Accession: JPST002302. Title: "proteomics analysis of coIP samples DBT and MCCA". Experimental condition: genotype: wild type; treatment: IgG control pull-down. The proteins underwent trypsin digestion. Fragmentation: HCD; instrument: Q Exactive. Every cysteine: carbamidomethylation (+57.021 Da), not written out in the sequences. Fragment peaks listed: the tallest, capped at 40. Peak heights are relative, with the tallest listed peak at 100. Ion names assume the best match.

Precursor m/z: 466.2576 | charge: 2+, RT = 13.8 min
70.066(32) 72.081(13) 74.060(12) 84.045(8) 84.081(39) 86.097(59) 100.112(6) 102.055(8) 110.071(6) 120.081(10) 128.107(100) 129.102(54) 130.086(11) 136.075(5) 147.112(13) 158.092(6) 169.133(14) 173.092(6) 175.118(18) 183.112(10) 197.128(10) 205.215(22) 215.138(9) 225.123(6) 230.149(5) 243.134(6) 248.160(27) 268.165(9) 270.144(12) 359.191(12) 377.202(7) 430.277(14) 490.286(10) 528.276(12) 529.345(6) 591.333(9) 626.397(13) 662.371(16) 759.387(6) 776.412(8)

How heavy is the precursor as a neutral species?
930.501 Da, obtained as 2 × (m/z − 1.00728).

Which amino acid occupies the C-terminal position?
K (lysine).

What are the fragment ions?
[(74.060, "immonium T"), (84.045, "immonium E-H2O"), (84.081, "immonium K-NH3"), (86.097, "immonium L/I"), (102.055, "immonium E"), (128.107, "a1"), (129.102, "y1-H2O"), (130.086, "y1-NH3"), (147.112, "y1"), (173.092, "internal AT"), (197.128, "internal TL-H2O"), (215.138, "internal TL"), (225.123, "internal LE-H2O"), (230.149, "y2-H2O"), (243.134, "internal LE"), (248.160, "y2"), (270.144, "b2"), (359.191, "y3-H2O"), (377.202, "y3"), (490.286, "y4"), (591.333, "y5"), (662.371, "y6"), (759.387, "y7-NH3"), (776.412, "y7")]

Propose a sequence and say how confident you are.
1. [Acetyl]-INATLETK [high, 90%]

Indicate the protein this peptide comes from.
Myosin-6 (Myh6, Q02566), residues 444 to 451; number of other genes with the same peptide: 1.